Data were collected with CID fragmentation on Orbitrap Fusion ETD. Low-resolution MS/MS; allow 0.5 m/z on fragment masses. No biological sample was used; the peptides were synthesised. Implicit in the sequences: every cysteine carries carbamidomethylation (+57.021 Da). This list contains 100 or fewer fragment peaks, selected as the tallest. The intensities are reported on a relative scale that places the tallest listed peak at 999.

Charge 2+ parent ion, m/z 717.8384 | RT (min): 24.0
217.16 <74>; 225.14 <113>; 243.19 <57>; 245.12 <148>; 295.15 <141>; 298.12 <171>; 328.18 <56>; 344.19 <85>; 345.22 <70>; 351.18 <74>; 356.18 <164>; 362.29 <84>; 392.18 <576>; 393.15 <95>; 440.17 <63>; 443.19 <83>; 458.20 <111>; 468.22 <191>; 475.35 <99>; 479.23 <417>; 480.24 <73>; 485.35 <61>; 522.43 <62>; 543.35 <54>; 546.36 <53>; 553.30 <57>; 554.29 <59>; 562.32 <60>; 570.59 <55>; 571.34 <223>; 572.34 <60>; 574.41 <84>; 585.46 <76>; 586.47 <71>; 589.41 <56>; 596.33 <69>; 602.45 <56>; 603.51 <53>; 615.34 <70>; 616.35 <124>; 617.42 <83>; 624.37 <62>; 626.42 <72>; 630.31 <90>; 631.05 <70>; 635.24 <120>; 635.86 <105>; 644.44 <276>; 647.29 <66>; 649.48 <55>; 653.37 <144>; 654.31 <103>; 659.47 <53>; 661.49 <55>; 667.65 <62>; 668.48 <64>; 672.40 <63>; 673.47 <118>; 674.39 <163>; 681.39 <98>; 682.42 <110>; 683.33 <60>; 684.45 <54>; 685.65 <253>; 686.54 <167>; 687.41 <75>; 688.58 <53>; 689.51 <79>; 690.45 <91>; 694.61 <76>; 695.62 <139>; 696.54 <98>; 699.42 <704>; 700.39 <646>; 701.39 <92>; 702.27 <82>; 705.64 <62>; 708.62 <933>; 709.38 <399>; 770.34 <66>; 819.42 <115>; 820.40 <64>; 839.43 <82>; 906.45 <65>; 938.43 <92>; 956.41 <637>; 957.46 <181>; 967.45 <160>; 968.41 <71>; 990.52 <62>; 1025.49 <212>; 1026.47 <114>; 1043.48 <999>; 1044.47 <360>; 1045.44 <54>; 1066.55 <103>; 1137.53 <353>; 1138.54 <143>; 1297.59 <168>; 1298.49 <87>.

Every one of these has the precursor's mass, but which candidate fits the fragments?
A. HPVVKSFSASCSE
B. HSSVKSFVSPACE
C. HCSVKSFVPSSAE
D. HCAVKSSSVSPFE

D. Matched fragment ions of the b and y series: 4 for A, 7 for B, 8 for C and 19 for D.

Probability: 99%
Annotation: [(295.15, "y(2) +FE"), (392.18, "y(3) +P"), (479.23, "y(4) +S"), (967.45, "y(9)"), (1066.55, "y(10) +V"), (1137.53, "y(11) +A"), (1297.59, "y(12) +C"), (649.48, "y(12)^2"), (298.12, "b(2) +HC"), (468.22, "b(4) +AV"), (596.33, "b(5) +K"), (683.33, "b(6) +S"), (770.34, "b(7) +S"), (956.41, "b(9) +SV"), (1043.48, "b(10) +S"), (644.44, "b(12)^2 +PF"), (647.29, "y(6)-H2O"), (351.18, "b(3)-H2O"), (938.43, "b(9)-H2O"), (1025.49, "b(10)-H2O"), (440.17, "a(4)"), (839.43, "y(8) or b(8)-H2O"), (708.62, "parent-H2O^2"), (393.15, "y(3) iso1"), (480.24, "y(4) iso1"), (957.46, "b(9) iso1"), (968.41, "y(9) iso1"), (1044.47, "b(10) iso1"), (1138.54, "y(11) iso1"), (1298.49, "y(12) iso1")]